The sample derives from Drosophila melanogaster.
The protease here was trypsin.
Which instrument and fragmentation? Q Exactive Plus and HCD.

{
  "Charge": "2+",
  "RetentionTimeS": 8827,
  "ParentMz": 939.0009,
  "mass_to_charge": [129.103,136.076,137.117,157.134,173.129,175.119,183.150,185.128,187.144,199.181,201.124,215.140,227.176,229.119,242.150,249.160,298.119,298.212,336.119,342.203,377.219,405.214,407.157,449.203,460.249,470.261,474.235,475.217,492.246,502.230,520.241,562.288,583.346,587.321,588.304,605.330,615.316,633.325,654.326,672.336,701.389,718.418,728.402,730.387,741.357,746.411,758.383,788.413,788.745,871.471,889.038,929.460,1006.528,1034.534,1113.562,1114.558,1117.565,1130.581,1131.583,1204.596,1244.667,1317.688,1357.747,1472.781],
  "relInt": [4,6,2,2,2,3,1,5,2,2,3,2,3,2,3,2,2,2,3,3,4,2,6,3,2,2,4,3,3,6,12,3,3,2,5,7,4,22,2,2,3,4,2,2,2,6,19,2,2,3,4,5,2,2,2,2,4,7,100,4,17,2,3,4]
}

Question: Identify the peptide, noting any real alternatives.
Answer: LAGYDIIPYIPNSFQR[+10.0083]
Match confidence: almost certain, 99%

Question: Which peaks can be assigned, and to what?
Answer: y6 = 758.383; y7 = 871.471; y8 = 1034.534; y9 = 1131.583; y10 = 1244.667; y11 = 1357.747; y12 = 1472.781; b2 = 185.128; b3 = 242.150; b4 = 405.214; b5 = 520.241; b6 = 633.325; b7 = 746.411; b9 = 1006.528; y6-NH3 = 741.357; y9-H2O = 1113.562; y9-NH3 = 1114.558; b5-H2O = 502.230; b6-H2O = 615.316; b7-H2O = 728.402; a2 = 157.134; a4 = 377.219; a5 = 492.246; a6 = 605.330; a7 = 718.418; int. II-CO = 199.181; int. DI-CO = 201.124; int. II = 227.176; int. DI = 229.119; int. GYD = 336.119; int. DII = 342.203; int. AGYD = 407.157; int. GYDI = 449.203; int. PYIPNS = 672.336; Y immonium = 136.076

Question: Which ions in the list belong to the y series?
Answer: y6, y7, y8, y9, y10, y11 and y12.

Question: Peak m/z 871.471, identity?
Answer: m/z 871.471 represents y7, namely the last 7 residues (IPNSFQR), charge 1+.

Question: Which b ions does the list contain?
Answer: b2, b3, b4, b5, b6, b7 and b9.